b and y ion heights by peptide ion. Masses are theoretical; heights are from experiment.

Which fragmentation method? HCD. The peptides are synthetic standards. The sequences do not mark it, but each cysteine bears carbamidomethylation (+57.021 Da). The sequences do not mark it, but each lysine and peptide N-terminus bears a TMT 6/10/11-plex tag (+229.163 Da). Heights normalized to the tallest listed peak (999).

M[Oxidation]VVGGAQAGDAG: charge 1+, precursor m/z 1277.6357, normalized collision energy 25
377.206 200 b1
476.274 290 b2
518.221 40 y6
575.342 809 b3
632.364 220 b4
689.385 150 b5
703.301 100 y9
760.422 430 b6
802.369 120 y10
888.481 480 b7
901.437 90 y11
959.518 549 b8
1016.540 190 b9
1131.567 999 b10
1202.604 480 b11

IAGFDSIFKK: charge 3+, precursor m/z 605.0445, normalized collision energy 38
343.254 839 b1
367.270 90 y2^2+
376.276 669 y1
414.291 370 b2
440.805 180 y3^2+
471.313 130 b3
497.347 50 y4^2+
540.863 999 y5^2+
598.376 100 y6^2+
618.381 80 b4
700.421 220 y8^2+
719.429 80 b9^2+
733.408 629 b5
733.534 130 y2
735.940 599 y9^2+
880.602 190 y3
933.524 90 b7
1080.718 50 y5
1195.745 50 y6

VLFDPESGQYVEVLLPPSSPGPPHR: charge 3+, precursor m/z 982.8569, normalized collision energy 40
175.119 330 y1
329.239 150 b1
442.323 150 b2
506.283 70 y4
514.767 40 y10^2+
563.305 30 y5
589.391 110 b3
660.358 140 y6
704.418 999 b4
747.390 50 y7
801.471 50 b5
834.422 50 y8
930.513 330 b6
1017.545 100 b7
1028.527 659 y10
1074.567 90 b8
1141.611 120 y11
1202.625 240 b9
1254.695 110 y12
1365.689 60 b10
1464.757 20 b11
1482.806 20 y14
1593.800 30 b12

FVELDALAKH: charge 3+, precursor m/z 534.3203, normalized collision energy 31
156.077 719 y1
257.171 180 y2^2+
292.690 360 y3^2+
349.232 190 y4^2+
377.239 50 b1
384.750 639 y5^2+
442.264 30 y6^2+
476.307 100 b2
498.806 60 y7^2+
513.335 460 y2
584.372 509 y3
605.350 320 b3
697.456 100 y4
718.434 90 b4
723.442 999 b9^2+
833.461 599 b5
904.498 490 b6
1017.582 60 b7
1088.619 30 b8

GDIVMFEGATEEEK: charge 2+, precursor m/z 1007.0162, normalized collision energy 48
287.192 60 b1
376.276 90 y1
402.219 999 b2
505.318 30 y2
515.303 270 b3
614.371 170 b4
634.361 10 y3
745.412 70 b5
763.404 10 y4
864.451 10 y5
892.480 10 b6

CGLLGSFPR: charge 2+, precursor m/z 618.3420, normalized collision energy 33
175.119 760 y1
272.172 630 y2
390.201 586 b1
395.235 109 y7^2+
419.240 109 y3
447.222 217 b2
560.306 608 b3
563.294 434 y5
673.390 565 b4
676.378 304 y6
730.412 369 b5
789.462 304 y7
817.444 977 b6
846.483 739 y8
964.512 999 b7
1061.565 87 b8

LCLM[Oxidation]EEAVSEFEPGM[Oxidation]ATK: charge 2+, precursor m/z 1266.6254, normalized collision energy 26
343.254 70 b1
376.276 110 y1
477.323 70 y2
503.285 60 b2
548.361 100 y3
616.369 80 b3
752.417 20 y5
763.404 70 b4
849.470 999 y6
892.447 140 b5
978.513 190 y7
1021.490 180 b6
1092.527 200 b7
1125.581 180 y8
1191.595 579 b8
1254.624 110 y9
1278.627 120 b9
1341.656 400 y10
1407.670 180 b10
1440.724 110 y11
1511.761 120 y12
1554.738 130 b11
1640.804 70 y13
1683.781 549 b12
1769.847 30 y14

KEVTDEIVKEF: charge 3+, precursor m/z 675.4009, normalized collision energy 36
166.086 60 y1
294.218 40 b1^2+
358.739 350 b2^2+
408.273 140 b3^2+
458.797 80 b4^2+
516.310 999 b5^2+
580.832 889 b6^2+
587.428 40 b1
637.374 450 b7^2+
652.387 400 y3
686.908 250 b8^2+
716.471 50 b2
751.455 390 y4
815.539 50 b3
864.539 160 y5
865.537 80 b9^2+
993.582 290 y6
1031.614 130 b5
1108.609 110 y7
1160.656 180 b6
1209.656 120 y8
1273.740 140 b7
1308.725 40 y9
1372.809 90 b8
1437.767 40 y10

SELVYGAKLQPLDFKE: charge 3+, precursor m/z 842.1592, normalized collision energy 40
317.202 280 b1
446.245 969 b2
505.318 320 y2
559.329 999 b3
652.387 949 y3
653.892 659 b8^2+
658.397 719 b4
710.434 280 b9^2+
767.414 250 y4
774.464 370 b10^2+
788.479 40 y9^2+
821.461 280 b5
823.998 30 y10^2+
852.508 60 y11^2+
878.482 230 b6
880.498 100 y5
934.040 70 y12^2+
937.045 140 b13^2+
949.519 190 b7
977.551 719 y6
983.574 30 y13^2+
1105.609 70 y7
1218.693 70 y8
1306.777 40 b8
1419.861 30 b9